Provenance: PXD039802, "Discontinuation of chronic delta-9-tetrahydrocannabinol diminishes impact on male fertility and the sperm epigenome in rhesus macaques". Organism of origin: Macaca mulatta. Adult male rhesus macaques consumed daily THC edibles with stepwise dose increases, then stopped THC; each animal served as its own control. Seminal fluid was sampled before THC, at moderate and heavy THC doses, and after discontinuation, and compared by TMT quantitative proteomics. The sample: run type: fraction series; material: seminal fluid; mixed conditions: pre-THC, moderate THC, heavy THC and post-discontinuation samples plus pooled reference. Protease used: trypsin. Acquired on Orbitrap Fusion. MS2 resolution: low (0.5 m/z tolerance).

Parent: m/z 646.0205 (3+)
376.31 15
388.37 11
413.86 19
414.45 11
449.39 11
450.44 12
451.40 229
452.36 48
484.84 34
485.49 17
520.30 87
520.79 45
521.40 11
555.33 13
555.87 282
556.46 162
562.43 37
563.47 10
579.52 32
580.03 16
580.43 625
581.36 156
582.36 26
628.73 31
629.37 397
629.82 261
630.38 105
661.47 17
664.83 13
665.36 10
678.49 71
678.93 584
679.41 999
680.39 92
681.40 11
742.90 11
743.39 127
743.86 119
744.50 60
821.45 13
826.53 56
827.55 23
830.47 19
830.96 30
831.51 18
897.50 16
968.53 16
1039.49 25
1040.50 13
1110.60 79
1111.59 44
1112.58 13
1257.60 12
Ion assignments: 451.40 (y(1)), 580.43 (y(2)), 679.41 (y(3)), 826.53 (y(4)), 1039.49 (b(7)), 520.30 (b(7)^2), 1110.60 (b(8)), 555.87 (b(8)^2), 629.37 (b(9)^2), 678.93 (b(10)^2), 743.39 (b(11)^2), 562.43 (y(2)-18), 452.36 (y(1)+i), 563.47 (y(2)-18+i), 581.36 (y(2)+i), 680.39 (y(3)+i), 827.55 (y(4)+i), 1040.50 (b(7)+i), 1111.59 (b(8)+i)
Shortlist:
1. [TMTpro]-GVMDNFAAFVEK[TMTpro]: high
Elemental formula: C76[13C]14H140N16[15N]4O24S
Calculated mass: 1935.0421 Da
Mass error: -1.3 ppm
Matched intensity: 75%
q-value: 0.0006
Neutral mass: 1935.040 Da
Order not shown by the fragments: G1-A7